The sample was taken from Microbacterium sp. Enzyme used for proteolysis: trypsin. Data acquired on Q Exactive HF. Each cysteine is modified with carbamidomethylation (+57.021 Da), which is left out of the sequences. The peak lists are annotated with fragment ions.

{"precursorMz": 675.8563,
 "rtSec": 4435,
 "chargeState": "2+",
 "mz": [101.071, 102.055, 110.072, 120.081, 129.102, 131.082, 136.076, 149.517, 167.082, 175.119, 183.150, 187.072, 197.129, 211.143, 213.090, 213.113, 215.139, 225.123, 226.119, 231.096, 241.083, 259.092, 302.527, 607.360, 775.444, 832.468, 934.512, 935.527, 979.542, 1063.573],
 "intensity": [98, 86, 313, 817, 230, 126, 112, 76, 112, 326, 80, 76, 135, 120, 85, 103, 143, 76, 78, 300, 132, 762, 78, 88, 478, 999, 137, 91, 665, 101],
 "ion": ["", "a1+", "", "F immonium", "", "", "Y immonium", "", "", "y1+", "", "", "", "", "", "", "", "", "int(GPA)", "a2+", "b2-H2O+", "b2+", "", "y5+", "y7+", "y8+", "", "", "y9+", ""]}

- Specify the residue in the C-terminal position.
  Arginine, i.e. R.

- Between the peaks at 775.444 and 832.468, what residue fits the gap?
  The spacing of 57.024 matches glycine (G), whose residue mass is 57.021.

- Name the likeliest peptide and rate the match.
  - EELFGPAAVVYR | high

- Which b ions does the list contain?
  b2.

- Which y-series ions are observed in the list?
  y1, y5, y7, y8 and y9.

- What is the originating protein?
  Succinate-semialdehyde dehydrogenase (MLI01_04300, A0A4Y4B152, Microbacterium maritypicum), residues 358 to 369 (other genes whose proteins hold it: 3).

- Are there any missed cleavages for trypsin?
  Count: 0.